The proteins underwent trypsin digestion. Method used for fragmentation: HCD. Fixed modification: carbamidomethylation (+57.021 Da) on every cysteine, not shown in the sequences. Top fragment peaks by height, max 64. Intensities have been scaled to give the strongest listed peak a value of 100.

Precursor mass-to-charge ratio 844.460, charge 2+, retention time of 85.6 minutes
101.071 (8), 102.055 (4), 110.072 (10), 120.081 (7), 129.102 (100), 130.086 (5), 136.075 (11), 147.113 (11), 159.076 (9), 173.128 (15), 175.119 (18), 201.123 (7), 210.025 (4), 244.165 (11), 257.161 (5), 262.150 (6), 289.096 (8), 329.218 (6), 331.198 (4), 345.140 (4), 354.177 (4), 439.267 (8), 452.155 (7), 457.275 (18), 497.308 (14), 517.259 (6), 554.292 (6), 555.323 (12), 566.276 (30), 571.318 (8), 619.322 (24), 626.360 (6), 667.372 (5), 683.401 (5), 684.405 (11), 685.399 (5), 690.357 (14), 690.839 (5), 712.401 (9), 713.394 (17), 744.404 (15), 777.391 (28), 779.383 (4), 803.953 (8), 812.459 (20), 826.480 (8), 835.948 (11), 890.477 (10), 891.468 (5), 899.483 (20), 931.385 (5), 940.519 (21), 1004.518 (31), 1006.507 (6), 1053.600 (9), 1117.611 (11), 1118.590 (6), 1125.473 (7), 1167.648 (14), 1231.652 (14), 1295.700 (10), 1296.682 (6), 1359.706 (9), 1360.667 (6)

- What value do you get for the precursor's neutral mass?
  By the relation M = (m/z − 1.00728) × 2, M is 1686.905 Da.

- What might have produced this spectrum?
  SLKQNINLSAPIM[Oxidation]SR, confident

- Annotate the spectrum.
  1004.518 y9, 777.391 y7, 619.322 y5, 940.519 y9-CH4SO, 812.459 parent-CH4SO++, 175.119 y1, 457.275 b4, 713.394 y7-CH4SO, 173.128 a2, 744.404 y13++, 690.357 y6, 1167.648 y11-CH4SO, 1231.652 y11, 555.323 y5-CH4SO, 835.948 parent-NH3++, 1117.611 y10, 684.405 b6, 1295.700 y12-CH4SO, 890.477 y8, 1053.600 y10-CH4SO, 712.401 y13-CH4SO++, 1359.706 y12, 571.318 b5, 101.071 Imm-Q, 826.480 y8-CH4SO, 439.267 b4-H2O, 201.123 b2, 626.360 y6-CH4SO, 262.150 y2, 329.218 b3, 554.292 b5-NH3, 667.372 b6-NH3